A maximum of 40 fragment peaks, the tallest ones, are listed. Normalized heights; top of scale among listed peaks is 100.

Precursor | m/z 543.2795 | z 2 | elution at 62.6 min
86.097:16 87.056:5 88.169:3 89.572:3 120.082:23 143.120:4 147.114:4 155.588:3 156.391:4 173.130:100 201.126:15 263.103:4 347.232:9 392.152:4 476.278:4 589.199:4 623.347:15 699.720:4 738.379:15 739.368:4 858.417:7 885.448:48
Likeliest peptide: SIFDFESIK
Confidence: 99%
Also possible: none close
Mods: none
Monoisotopic mass: 1084.5441 Da
Error: +0.3 ppm
Share of listed intensity explained: 85%
Backbone bonds with an ion: 6 of 8
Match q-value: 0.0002
Neutral mass: 1084.544 Da
Peaks accounted for:
mz,ion
86.097,immonium L/I
120.082,immonium F
147.114,y1
173.130,a2
201.126,b2
347.232,y3
392.152,int DFE
476.278,y4
623.347,y5
738.379,y6
885.448,y7

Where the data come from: Material from Arabidopsis thaliana was analysed. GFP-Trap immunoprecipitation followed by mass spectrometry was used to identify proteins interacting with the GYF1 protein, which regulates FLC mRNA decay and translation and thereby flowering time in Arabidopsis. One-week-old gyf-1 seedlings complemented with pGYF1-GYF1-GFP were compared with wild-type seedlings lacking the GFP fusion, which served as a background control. Sample details: material: seedlings; time: 1 week old; genotype: gyf-1 complemented with pGYF1-GYF1-GFP; treatment: GFP-Trap pull-down; extract: GFP-Trap immunoprecipitate, on-bead digest. Proteolysis was carried out with trypsin. Precursors were fragmented using HCD; instrument: Orbitrap Eclipse.